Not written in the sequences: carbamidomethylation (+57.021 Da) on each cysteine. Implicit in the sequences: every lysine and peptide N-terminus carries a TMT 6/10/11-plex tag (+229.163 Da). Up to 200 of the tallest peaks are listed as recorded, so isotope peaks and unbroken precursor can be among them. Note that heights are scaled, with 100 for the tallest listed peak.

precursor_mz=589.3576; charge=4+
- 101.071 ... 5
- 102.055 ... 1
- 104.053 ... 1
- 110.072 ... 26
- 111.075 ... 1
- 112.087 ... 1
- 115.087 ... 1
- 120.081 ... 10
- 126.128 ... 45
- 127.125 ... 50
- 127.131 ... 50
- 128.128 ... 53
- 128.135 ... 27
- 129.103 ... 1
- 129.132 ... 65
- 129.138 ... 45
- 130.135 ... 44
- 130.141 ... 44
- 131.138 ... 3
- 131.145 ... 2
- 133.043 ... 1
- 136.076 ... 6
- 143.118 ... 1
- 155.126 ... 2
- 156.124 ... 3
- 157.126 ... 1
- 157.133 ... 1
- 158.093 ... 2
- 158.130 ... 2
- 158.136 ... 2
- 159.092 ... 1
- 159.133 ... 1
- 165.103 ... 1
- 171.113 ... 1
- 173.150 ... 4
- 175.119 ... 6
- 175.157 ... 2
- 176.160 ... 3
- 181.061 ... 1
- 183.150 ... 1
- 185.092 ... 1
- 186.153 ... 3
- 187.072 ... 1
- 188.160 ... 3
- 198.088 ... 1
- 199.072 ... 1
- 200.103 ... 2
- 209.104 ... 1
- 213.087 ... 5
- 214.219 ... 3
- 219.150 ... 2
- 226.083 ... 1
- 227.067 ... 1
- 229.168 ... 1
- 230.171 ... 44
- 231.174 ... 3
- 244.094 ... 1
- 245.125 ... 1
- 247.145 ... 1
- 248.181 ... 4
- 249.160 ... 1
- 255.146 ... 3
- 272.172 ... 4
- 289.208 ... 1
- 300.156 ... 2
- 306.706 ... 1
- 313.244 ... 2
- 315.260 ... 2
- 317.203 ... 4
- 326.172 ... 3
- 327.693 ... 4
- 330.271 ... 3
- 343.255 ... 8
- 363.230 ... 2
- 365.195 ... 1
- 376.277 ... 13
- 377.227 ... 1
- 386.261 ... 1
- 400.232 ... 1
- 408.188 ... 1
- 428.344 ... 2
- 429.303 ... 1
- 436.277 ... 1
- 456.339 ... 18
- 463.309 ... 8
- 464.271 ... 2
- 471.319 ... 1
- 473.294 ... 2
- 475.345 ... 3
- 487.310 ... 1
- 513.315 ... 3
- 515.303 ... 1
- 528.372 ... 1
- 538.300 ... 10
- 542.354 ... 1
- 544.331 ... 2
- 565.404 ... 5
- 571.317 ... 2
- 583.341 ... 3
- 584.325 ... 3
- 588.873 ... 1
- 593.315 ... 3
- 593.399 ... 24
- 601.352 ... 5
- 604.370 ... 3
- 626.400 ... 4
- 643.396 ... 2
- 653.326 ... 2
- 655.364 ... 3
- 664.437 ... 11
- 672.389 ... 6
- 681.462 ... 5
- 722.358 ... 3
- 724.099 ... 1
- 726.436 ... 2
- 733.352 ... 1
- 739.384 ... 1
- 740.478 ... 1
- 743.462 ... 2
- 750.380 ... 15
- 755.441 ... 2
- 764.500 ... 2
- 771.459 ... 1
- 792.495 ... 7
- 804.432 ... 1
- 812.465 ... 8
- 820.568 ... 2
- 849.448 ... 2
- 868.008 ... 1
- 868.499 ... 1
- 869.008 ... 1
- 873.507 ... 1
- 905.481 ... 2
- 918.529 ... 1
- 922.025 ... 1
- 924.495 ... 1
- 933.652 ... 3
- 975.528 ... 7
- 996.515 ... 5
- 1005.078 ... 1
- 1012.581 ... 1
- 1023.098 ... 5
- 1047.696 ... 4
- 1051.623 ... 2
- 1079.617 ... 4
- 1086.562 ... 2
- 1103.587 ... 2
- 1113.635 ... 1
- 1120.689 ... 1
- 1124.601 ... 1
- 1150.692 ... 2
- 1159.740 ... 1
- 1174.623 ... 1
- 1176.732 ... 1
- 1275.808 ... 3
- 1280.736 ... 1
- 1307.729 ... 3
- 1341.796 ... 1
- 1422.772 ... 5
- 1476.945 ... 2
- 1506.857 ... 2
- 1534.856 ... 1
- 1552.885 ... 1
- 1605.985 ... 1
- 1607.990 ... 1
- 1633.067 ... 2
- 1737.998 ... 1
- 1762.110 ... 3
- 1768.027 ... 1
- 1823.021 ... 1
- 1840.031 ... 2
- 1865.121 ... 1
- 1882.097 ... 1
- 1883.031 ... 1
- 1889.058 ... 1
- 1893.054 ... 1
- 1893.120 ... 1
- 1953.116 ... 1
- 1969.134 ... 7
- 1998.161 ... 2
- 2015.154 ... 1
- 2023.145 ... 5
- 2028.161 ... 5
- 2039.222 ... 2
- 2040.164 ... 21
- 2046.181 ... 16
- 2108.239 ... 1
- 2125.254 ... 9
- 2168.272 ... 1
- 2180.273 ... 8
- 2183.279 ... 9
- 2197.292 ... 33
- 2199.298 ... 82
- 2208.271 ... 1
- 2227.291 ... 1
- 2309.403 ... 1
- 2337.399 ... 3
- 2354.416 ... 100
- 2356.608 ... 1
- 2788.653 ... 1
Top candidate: SFEEKVENLKSK (prob. 0.90)
Modified residues: only the fixed ones
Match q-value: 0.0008
Precursor neutral mass: 2353.401 Da
Stretches of unproven order: none
Peak identities: 2354.416 -> prec, 129.132 -> tag reporter, 128.128 -> tag reporter, 127.131 -> tag reporter, 127.125 -> tag reporter, 129.138 -> tag reporter, 126.128 -> tag reporter, 230.171 -> cleaved tag, 130.135 -> tag reporter, 130.141 -> tag reporter, 128.135 -> tag reporter, 376.277 -> y(1), 120.081 -> immonium F, 463.309 -> y(2), 1047.696 -> y(5), 1079.617 -> b(5), 317.203 -> b(1), 231.174 -> cleaved tag M+1, 593.315 -> b(3), 131.138 -> tag reporter, 1762.110 -> y(9), 1307.729 -> b(7), 1275.808 -> y(7), 933.652 -> y(4), 722.358 -> b(4), 1633.067 -> y(8), 131.145 -> tag reporter, 1506.857 -> a(9), 820.568 -> y(3), 464.271 -> b(2), 1051.623 -> a(5), 102.055 -> immonium E, 289.208 -> a(1), 1176.732 -> y(6), 1534.856 -> b(9), 436.277 -> a(2)

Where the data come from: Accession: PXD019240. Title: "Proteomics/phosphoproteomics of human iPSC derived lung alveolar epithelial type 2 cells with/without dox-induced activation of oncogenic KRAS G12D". The specimen is from Homo sapiens. Sample conditions: strain: iPSC line with NKX2-1 GFP and SFTPC tdTomato reporters; material: iPSC-derived alveolar epithelial type 2 cells; genotype: doxycycline-inducible KRAS G12D in AAVS1; extract: whole proteome; tmt mix: doxycycline vs vehicle. Digest: trypsin. Note that the instrument was Q Exactive HF-X. Where isotope peaks gave a fragment's charge, it was converted to its singly charged m/z.